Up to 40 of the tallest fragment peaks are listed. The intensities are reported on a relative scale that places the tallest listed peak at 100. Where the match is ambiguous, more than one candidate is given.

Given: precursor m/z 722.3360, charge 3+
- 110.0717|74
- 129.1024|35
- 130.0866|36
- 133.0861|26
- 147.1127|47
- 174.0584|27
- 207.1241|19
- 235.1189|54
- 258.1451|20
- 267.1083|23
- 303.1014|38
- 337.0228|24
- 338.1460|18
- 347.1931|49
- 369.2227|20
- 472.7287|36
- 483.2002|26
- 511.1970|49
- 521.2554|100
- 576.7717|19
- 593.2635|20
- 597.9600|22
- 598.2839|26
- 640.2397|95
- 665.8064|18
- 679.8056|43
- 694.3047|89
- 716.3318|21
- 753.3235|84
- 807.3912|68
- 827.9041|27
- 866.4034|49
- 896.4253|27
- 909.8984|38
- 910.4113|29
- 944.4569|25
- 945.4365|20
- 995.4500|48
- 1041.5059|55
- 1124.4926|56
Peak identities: immonium H 110.0717 | y1-H2O 129.1024 | y1-NH3 130.0866 | y1 147.1127 | b1 174.0584 | int. PH-CO 207.1241 | int. PH 235.1189 | y2-H2O 258.1451 | int. HE 267.1083 | b2 303.1014 | int. EAH 338.1460 | y3 347.1931 | y8 2+ 472.7287 | a4 483.2002 | b4 511.1970 | y9 2+ 521.2554 | y10-H2O 2+ 576.7717 | y5 593.2635 | y15 3+ 597.9600 | b5 640.2397 | b11 2+ 679.8056 | y6 694.3047 | p-H2O 3+ 716.3318 | b6 753.3235 | y7 807.3912 | y14 2+ 827.9041 | b7 866.4034 | y15 2+ 896.4253 | b15 2+ 909.8984 | y8 944.4569 | b8 995.4500 | y9 1041.5059 | b9 1124.4926
Candidates, best first:
#1 [Acetyl]-MEAHEIIEEPHITMDAEK (near certain, 99%)
PTMs: acetylation on the N-terminus | Error: +2.1 ppm | Share of listed intensity explained: 90% | Backbone bonds with an ion: 15 of 17 | Protein match: Protein FAM221B (FAM221B, A6H8Z2) | Residues: 1-18 | Residues the ladder does not order: M14-D15, A16-E17

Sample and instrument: The origin of the sample is Homo sapiens. Protein cleavage by trypsin. Fragmented by HCD.